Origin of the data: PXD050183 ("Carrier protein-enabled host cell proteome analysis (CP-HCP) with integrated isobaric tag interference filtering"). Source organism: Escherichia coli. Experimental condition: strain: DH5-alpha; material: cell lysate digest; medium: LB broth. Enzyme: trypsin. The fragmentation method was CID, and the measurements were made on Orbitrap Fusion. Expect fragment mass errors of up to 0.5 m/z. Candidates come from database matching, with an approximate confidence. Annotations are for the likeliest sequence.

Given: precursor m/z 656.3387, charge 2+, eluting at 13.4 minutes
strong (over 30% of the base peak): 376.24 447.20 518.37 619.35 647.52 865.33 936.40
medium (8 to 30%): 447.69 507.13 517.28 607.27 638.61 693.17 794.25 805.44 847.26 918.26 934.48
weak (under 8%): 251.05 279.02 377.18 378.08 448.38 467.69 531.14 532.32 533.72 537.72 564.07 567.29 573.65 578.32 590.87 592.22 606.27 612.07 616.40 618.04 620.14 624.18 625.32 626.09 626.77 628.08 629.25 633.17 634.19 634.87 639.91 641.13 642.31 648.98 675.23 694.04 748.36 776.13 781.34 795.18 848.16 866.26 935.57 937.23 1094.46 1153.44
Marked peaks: 376.24 -> y1, 447.20 -> y2, 518.37 -> y3, 619.35 -> y4, 748.36 -> y5, 805.44 -> y6, 934.48 -> y7, 467.69 -> y7++, 517.28 -> y8++, 279.02 -> b2, 378.08 -> b3, 507.13 -> b4, 693.17 -> b6, 794.25 -> b7, 865.33 -> b8, 936.40 -> b9, 675.23 -> b6-H2O, 847.26 -> b8-H2O, 918.26 -> b9-H2O, 251.05 -> a2, 647.52 -> p-H2O++, 377.18 -> y1 isotope, 694.04 -> b6 isotope, 795.18 -> b7 isotope, 848.16 -> b8-H2O isotope, 866.26 -> b8 isotope, 935.57 -> y7 isotope, 937.23 -> b9 isotope
Sequence: DYVEGETAAK(+229.16) [0.99]
Modifications: a TMT 6/10/11-plex tag on K10; Molecular formula: C54[13C]4H91N12[15N]O21; Calculated monoisotopic mass: 1310.6557 Da; Error: +5.4 ppm; Share of listed intensity explained: 76%; From protein: Bifunctional aldehyde-alcohol dehydrogenase AdhE (adhE, P0A9Q8); Protein positions: 866-875; Organism: Escherichia coli; Order not fixed by the main ion series: D1-Y2